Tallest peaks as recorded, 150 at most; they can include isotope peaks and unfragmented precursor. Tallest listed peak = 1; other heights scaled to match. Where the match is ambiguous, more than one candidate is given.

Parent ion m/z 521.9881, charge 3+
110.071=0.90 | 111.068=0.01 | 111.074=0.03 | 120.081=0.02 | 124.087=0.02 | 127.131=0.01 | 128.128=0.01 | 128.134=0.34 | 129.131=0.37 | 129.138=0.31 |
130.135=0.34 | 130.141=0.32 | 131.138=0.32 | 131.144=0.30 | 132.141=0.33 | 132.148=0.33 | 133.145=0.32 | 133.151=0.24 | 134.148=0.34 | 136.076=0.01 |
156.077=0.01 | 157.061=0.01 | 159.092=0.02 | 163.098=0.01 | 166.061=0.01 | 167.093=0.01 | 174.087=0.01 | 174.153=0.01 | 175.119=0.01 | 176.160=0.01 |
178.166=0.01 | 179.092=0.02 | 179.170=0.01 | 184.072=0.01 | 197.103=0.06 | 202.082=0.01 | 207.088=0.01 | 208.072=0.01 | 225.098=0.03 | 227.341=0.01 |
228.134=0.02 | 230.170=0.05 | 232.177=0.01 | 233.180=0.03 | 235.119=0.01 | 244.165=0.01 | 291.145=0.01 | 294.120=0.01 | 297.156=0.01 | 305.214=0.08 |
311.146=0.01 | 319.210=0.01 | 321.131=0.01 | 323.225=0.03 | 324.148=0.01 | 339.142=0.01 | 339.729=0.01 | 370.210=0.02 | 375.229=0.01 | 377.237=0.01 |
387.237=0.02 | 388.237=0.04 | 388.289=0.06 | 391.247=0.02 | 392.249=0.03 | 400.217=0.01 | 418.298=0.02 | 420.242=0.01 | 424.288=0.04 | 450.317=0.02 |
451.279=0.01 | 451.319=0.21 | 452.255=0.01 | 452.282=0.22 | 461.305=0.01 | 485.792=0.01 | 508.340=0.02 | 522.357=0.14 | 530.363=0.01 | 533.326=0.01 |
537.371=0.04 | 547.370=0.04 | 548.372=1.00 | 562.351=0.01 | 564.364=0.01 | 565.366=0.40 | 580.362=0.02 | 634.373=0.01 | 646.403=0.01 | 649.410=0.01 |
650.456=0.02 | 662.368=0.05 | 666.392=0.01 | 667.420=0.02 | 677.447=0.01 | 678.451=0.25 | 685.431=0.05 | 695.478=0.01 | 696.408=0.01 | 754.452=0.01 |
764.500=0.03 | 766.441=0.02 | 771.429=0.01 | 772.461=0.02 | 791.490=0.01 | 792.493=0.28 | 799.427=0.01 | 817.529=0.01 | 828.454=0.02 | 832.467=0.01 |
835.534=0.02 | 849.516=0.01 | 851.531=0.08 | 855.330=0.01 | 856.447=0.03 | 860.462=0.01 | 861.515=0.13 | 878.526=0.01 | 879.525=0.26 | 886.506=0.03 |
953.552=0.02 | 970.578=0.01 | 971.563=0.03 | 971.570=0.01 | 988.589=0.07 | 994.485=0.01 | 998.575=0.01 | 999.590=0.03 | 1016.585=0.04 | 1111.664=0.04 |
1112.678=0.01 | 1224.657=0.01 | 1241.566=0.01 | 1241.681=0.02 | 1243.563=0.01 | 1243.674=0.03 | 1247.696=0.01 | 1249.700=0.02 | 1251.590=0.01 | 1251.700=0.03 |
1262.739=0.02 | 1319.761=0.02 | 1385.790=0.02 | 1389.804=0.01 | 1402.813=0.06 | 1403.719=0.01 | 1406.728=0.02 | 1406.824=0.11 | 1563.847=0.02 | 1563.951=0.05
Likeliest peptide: [+304.2071]-FIINSHPK[+304.2071] (99%)
Mods: a TMTpro tag on the N-terminus and a TMTpro tag on K8 | Molecular formula: C61[13C]14H120N14[15N]4O17 | Precursor error: -0.3 ppm | Matched intensity: 83% | Species: Rattus norvegicus | Observed mass: 1562.942 Da
Assigned peaks:
110.071	Imm-H
111.074	Imm-H+i
120.081	Imm-F
127.131	reporter
128.128	reporter
128.134	reporter
129.131	reporter
129.138	reporter
130.135	reporter
130.141	reporter
131.138	reporter
131.144	reporter
132.141	reporter
132.148	reporter
133.145	reporter
133.151	reporter
134.148	reporter
174.087	NS-CO internal
184.072	NS-H2O internal
197.103	SH-CO internal
202.082	NS internal
207.088	SH-H2O internal
225.098	SH internal
228.134	IN internal
235.119	HP internal
305.214	tag ion
321.131	NSH-H2O internal
339.142	NSH internal
424.288	a1
451.319	y1
452.282	b1
530.363	y2-H2O
537.371	a2
548.372	y2
565.366	b2
650.456	a3
667.420	y3-H2O
678.451	b3
685.431	y3
754.452	y4-H2O
764.500	a4
772.461	y4
792.493	b4
851.531	a5
861.515	b5-H2O
879.525	b5
886.506	y5
988.589	a6
998.575	b6-H2O
999.590	y6
1016.585	b6
1563.951	prec

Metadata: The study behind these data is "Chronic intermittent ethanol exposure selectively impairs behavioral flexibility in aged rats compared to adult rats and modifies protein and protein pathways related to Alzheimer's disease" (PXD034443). Organism(s): Rattus norvegicus. Recorded for this sample: material: hippocampus; time: aged (70 weeks old at start); tmt mix: ethanol gavage and water gavage rats; fraction: 21. The protease here was trypsin. Spectra were acquired on Q Exactive HF.